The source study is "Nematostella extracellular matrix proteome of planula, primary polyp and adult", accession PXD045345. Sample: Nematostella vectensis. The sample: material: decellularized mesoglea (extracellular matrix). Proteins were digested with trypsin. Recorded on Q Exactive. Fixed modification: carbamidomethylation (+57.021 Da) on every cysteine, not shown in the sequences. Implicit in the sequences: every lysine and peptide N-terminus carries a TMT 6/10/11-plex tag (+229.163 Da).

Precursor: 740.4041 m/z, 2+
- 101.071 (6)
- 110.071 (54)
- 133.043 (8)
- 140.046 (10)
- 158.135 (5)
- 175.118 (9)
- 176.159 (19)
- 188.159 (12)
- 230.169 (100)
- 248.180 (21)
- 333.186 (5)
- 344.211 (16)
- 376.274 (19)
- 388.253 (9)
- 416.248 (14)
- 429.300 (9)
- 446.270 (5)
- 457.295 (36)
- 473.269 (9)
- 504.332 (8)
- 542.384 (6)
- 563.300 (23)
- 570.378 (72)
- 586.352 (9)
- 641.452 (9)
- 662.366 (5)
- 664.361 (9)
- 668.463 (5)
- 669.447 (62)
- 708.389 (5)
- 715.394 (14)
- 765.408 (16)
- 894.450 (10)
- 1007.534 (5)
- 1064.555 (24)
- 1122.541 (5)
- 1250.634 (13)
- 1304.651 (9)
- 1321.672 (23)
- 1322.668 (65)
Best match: WGLETCQK
Reliability: confident
Modified residues: only the fixed ones; Calculated mass: 1478.7957 Da; Precursor mass error: -1.4 ppm; Intensity explained: 34%; Backbone bonds with an ion: 7 of 7; Source protein: Homogentisate 1,2-dioxygenase (NEMVEDRAFT_v1g239778, A7RPG9); Position in protein: 407-414; Species: Nematostella vectensis; Observed mass: 1478.794 Da
Marked peaks:
- 230.17: tag ion
- 1064.56: y7
- 376.27: y1
- 765.41: y4
- 416.25: b1
- 715.39: b4
- 894.45: y5
- 586.35: b3
- 473.27: b2
- 664.36: y3
- 388.25: a1
- 133.04: Imm-C(cam)
- 504.33: y2
- 101.07: Imm-Q
- 1007.53: y6